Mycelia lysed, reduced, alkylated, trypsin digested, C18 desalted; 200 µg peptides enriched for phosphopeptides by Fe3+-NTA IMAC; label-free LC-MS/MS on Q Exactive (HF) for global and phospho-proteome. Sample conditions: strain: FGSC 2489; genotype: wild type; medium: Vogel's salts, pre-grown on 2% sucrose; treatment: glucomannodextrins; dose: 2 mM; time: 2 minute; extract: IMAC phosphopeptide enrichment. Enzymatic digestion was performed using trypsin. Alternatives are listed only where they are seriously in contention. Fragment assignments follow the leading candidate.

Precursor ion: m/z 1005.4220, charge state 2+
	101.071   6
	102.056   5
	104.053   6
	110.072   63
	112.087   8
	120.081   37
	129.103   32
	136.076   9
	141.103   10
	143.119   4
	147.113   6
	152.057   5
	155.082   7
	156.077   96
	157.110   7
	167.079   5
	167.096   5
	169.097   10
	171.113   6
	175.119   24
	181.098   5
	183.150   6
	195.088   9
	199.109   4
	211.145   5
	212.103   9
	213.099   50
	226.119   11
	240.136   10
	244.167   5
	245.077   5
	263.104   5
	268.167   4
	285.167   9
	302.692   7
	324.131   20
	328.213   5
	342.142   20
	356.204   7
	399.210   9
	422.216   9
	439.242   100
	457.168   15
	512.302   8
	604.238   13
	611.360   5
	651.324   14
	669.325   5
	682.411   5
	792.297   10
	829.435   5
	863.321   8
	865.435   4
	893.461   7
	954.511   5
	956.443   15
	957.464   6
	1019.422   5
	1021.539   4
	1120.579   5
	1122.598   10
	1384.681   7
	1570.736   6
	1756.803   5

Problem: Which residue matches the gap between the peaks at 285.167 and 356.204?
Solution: Subtraction gives 71.037, which matches the residue mass of alanine (A) (71.037).

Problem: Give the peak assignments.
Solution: 156.077 y1 +H | 213.099 y2 +G | 342.142 y3 +E | 457.168 y4 +D | 604.238 y5 +F | 792.297 y7 +GM | 1019.422 y10 +GVA | 285.167 b2 +RQ | 356.204 b3 +A | 195.088 y2-H2O | 324.131 y3-H2O | 439.242 b4-H3PO4 | 651.324 b6-H3PO4 | 893.461 b8-H3PO4 | 1120.579 b11-H3PO4 | 1570.736 b15-H3PO4 | 1756.803 b17-H3PO4 | 328.213 a3 | 956.443 p-H3PO4++ | 143.119 int VA-CO | 171.113 int VA | 245.077 int DE | 263.104 int FD | 101.071 imm(Q) | 102.056 imm(E) | 104.053 imm(M) | 110.072 imm(H) | 112.087 imm(R-NH3) | 120.081 imm(F)

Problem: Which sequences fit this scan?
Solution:
1. RQAT[+79.9663]PDLEGVAGMFDEGH (confident)

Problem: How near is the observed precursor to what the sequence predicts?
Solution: Theoretical m/z = 1005.4248, thus error = -2.8 ppm.